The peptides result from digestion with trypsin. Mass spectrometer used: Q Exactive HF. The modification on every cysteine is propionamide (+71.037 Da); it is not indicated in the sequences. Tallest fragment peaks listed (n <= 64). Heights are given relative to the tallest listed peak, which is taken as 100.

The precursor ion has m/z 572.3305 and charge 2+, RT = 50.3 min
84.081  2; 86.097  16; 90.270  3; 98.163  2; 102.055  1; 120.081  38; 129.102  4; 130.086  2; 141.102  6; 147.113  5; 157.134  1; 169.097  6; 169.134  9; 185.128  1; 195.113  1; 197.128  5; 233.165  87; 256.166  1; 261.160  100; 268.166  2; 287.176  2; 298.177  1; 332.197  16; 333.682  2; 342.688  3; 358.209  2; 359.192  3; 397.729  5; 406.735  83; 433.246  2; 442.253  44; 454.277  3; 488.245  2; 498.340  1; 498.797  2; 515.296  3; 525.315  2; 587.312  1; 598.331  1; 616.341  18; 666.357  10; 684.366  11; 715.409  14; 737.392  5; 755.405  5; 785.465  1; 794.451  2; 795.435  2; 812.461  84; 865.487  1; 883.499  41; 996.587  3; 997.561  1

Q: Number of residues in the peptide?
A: Its length is 10 residues.

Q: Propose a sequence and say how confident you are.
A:
- FLAPVTRPDK, almost certain, 99%

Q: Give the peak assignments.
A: 261.160 b2, 233.165 a2, 812.461 y7, 406.735 y7 2+, 442.253 y8 2+, 883.499 y8, 120.081 imm(F), 616.341 y5, 332.197 b3, 86.097 imm(L/I), 715.409 y6, 666.357 internal PVTRPD, 169.134 internal PV-CO, 169.097 internal AP, 141.102 internal AP-CO, 147.113 y1, 397.729 y7-H2O 2+, 197.128 internal PV, 129.102 y1-H2O, 454.277 internal PVTR, 359.192 y3, 515.296 y4, 996.587 y9, 794.451 y7-H2O, 433.246 b8-NH3 2+, 84.081 imm(K-NH3), 498.797 y9 2+, 795.435 y7-NH3, 358.209 y6 2+, 268.166 internal APV, 130.086 y1-NH3, 185.128 internal LA, 157.134 internal LA-CO, 785.465 b7, 598.331 y5-H2O, 865.487 b8-NH3, 298.177 internal PVT

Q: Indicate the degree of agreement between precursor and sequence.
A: The m/z calculates to 572.3297, so the error is +1.4 ppm.

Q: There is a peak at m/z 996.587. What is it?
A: m/z 996.587, ion y9, the last 9 residues (LAPVTRPDK), charge 1+.

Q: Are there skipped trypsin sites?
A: No site was missed.